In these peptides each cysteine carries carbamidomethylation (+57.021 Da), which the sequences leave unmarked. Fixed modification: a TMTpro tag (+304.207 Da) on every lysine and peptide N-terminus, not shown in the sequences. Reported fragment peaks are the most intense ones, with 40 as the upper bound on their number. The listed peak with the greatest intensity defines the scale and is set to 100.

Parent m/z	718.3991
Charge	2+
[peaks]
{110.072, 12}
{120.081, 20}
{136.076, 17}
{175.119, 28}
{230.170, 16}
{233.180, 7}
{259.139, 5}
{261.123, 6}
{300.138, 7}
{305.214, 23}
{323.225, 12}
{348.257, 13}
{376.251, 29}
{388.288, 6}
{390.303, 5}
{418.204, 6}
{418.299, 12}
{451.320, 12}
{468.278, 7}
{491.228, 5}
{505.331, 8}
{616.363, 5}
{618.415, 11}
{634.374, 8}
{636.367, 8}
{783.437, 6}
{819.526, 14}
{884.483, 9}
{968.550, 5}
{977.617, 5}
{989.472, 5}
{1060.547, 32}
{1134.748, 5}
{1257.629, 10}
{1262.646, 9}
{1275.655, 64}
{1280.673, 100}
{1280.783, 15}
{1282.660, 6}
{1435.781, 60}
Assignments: y1 +R (175.119), y8 (1060.547), b1 +A (376.251), b3 +PY (636.367), b4 +F (783.437), b5 +T (884.483), y2-NH3 (259.139), a1 (348.257), precursor (1435.781), imm. F (120.081), imm. Y (136.076), cleaved tag (305.214)
Peptide candidates: {"APYFTYLTR": "99%"}
Modified residues: only the fixed ones
Share of listed intensity explained: 40%
Cleavages seen: 5 of 8
Protein match: GTPase-activating protein and VPS9 domain-containing protein 1 (GAPVD1, A0A9F5IJP3)
Position in protein: 1208-1216
Species: Python bivittatus
Observed mass: 1434.784 Da

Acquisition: Source organism: Python bivittatus. Experimental condition: material: heart ventricle tissue; mixed: pooled feeding timepoints (TMT multiplex). The digesting enzyme was trypsin. MS instrument: Q Exactive HF-X. Processing: isotope clusters collapsed and converted to charge 1; other peaks left as measured.